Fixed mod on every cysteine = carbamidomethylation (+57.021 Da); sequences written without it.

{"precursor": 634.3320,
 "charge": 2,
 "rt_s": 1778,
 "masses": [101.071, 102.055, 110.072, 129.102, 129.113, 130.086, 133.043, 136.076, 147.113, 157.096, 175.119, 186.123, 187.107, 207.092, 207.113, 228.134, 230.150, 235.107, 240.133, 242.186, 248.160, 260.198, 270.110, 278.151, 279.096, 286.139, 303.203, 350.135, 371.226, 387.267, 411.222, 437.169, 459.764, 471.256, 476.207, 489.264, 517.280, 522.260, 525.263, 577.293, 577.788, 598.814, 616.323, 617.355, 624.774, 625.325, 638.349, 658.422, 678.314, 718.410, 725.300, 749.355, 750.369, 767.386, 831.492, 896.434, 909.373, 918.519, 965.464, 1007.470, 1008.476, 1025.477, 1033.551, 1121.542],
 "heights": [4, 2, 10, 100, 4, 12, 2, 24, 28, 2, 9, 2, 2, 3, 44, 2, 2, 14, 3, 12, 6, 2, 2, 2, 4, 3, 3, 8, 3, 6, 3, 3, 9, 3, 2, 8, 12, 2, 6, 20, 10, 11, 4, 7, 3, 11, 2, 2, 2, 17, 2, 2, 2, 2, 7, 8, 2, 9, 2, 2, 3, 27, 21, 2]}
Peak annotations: y1 +K at 147.11; y3 +GV at 303.20; y5 +GE at 489.26; y6 +K at 617.36; y7 +T at 718.41; y8 +L at 831.49; y9 +S at 918.52; y9^2 at 459.76; y10 +D at 1033.55; y10^2 at 517.28; y11^2 +Y at 598.81; b2 +AY at 235.11; b3 +D at 350.14; b4 +S at 437.17; b9 at 965.46; b11 +GV at 1121.54; y1-H2O at 129.10; y1-NH3 at 130.09; y5-H2O at 471.26; a2 at 207.11; prec-H2O^2 at 625.33; int(GV) at 157.10; int(KG) at 186.12; int(TK) at 230.15; int(YD) at 279.10; int(EGV) at 286.14; immonium E at 102.06; immonium Y at 136.08
Peptide call: AYDSLTKGEGVK, 0.99
Modifications: none; Formula: C55H90N14O20; Calculated monoisotopic mass: 1266.6456 Da; Matched intensity: 67%; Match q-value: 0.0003

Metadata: Digestion protease: trypsin.